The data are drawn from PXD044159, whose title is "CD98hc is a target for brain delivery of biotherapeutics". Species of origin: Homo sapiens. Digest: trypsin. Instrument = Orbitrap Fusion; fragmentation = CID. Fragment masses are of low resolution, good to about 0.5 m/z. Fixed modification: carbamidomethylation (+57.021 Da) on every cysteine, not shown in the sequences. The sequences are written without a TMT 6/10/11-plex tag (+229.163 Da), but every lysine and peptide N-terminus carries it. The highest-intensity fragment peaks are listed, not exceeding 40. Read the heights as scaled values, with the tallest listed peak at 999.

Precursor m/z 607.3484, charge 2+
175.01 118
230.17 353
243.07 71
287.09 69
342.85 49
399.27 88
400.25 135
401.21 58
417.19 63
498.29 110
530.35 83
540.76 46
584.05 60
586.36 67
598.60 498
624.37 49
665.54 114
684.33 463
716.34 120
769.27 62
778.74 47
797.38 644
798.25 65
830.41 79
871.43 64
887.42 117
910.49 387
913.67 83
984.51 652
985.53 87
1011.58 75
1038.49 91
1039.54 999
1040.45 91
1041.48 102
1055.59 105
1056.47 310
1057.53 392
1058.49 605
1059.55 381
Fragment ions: y1 (175.01), y2-NH3 (287.09), y3-H2O (399.27), y3-NH3 (400.25), y3 (417.19), b3 (498.29), y4 (530.35), precursor-H2O++ (598.60), b4 (684.33), y5 (716.34), b5 (797.38), b5 isotope (798.25), y6 (830.41), y7 (887.42), b6 (910.49), a7 (1011.58), b7 (1039.54), b7 isotope (1040.45)
Leading candidate: PGNWILER 99%
PTMs: only the fixed ones; Molecular formula: C53[13C]4H89N14[15N]O14; Explained intensity: 52%; Bond coverage: 7 of 7; Residues the ladder does not order: none